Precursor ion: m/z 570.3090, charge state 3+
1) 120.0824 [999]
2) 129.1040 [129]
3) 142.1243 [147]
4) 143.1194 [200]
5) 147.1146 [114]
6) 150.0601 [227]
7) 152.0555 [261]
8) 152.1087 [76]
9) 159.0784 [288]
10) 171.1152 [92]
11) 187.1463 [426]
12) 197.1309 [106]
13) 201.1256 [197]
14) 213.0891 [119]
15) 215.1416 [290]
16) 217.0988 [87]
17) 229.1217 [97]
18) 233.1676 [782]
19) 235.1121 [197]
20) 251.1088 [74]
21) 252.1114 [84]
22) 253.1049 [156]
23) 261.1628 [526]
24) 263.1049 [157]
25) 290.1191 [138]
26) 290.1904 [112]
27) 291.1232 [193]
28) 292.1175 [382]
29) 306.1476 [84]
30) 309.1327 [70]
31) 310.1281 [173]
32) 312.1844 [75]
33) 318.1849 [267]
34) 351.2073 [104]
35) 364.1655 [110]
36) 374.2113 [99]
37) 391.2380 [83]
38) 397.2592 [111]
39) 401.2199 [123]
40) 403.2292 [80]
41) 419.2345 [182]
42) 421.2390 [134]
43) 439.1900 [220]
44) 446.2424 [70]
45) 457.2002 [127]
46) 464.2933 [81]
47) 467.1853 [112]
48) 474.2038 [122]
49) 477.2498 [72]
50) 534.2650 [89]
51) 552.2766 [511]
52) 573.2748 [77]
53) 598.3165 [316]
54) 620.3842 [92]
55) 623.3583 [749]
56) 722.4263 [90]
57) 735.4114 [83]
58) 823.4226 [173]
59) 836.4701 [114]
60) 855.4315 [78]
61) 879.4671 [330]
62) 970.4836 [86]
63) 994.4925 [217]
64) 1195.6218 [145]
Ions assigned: 120.0824 imm. F, 623.3583 y5, 187.1463 a2, 598.3165 y10^2+, 215.1416 b2, 1195.6218 y10, 129.1040 y1-18, 474.2038 internal-PDFN, 147.1146 y1, 836.4701 y7, 397.2592 y3, 364.1655 internal-PEH, 197.1309 b2-18, 722.4263 y6, 855.4315 b8-18, 573.2748 internal-PDFNV, 312.1844 y5^2+, 477.2498 internal-PEHI
Assignment: LTLGEPDFNVPEHIK
Confidence: secure, 99%
Also possible: none
Theoretical neutral mass: 1707.8832 Da
Error: +12.8 ppm
Matched intensity: 34%
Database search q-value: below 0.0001
Neutral mass: 1707.905 Da
Residues the ladder does not order: L1-T2, L3-E5, P6-F8, P11-E12, H13-I14
Probable co-eluting peptide: FDGSDGVLGFK/2 at m/z 571.29, with 263.1049 b2, 351.2073 y3, 464.2933 y4, 620.3842 y6, 735.4114 y7, 879.4671 y9, 994.4925 y10

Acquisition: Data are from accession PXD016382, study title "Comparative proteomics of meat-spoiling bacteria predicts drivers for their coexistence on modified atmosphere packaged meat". Protease used: trypsin. Fragmentation was carried out by HCD, with Q Exactive HF-X as the instrument.